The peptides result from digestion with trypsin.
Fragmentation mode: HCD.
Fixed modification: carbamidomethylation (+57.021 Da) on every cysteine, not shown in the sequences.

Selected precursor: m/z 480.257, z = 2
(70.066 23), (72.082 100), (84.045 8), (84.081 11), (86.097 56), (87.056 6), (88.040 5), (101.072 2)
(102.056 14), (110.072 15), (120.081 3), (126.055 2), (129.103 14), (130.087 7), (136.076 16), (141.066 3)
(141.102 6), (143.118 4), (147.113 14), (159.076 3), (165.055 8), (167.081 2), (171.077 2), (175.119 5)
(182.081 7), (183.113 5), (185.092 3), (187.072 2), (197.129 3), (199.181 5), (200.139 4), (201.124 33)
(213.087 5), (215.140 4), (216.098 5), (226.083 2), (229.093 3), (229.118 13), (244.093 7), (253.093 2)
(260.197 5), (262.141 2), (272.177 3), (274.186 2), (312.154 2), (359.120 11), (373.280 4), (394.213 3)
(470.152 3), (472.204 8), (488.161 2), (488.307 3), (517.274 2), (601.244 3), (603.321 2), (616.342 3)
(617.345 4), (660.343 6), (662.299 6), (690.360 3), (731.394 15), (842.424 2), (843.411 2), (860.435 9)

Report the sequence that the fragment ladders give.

The precursor ion at m/z 480.257 carries charge 2+, so its neutral mass is 958.499 Da.

Take water plus a proton (19.018) as the start and read the y series from the C-terminus:
y1 147.113: +128.095 = K
y2 260.197: +113.084 = L/I
y3 373.280: +113.083 = L/I
y4 488.307: +115.027 = D
y5 617.345: +129.038 = E
y6 731.394: +114.049 = N
y7 860.435: +129.041 = E
Final y -> MH+: 99.07 = V

b ladder as read from the N-terminus, with a proton (1.007) as the base:
b2 229.118: +228.111 = perhaps D + L/I, or E + V, or M + P (order unknown)
b4 472.204: +243.086 = perhaps D + Q, or E + N, or G + W (order unknown)

Result: VENEDLIK, 958.497 Da (calculated). These steps cannot tell L from I.

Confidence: secure
Fragment ions:
| m/z | ion |
|---|---|
| 72.082 | immonium V |
| 84.045 | immonium E-H2O |
| 84.081 | immonium K-NH3 |
| 86.097 | immonium L/I |
| 87.056 | immonium N |
| 88.040 | immonium D |
| 102.056 | immonium E |
| 129.103 | y1-H2O |
| 130.087 | y1-NH3 |
| 147.113 | y1 |
| 201.124 | a2 |
| 216.098 | internal-EN-CO |
| 226.083 | internal-EN-H2O |
| 229.118 | b2 |
| 244.093 | internal-EN |
| 260.197 | y2 |
| 359.120 | internal-NED |
| 373.280 | y3 |
| 472.204 | b4 |
| 488.161 | internal-ENED |
| 488.307 | y4 |
| 617.345 | y5 |
| 731.394 | y6 |
| 842.424 | y7-H2O |
| 843.411 | y7-NH3 |
| 860.435 | y7 |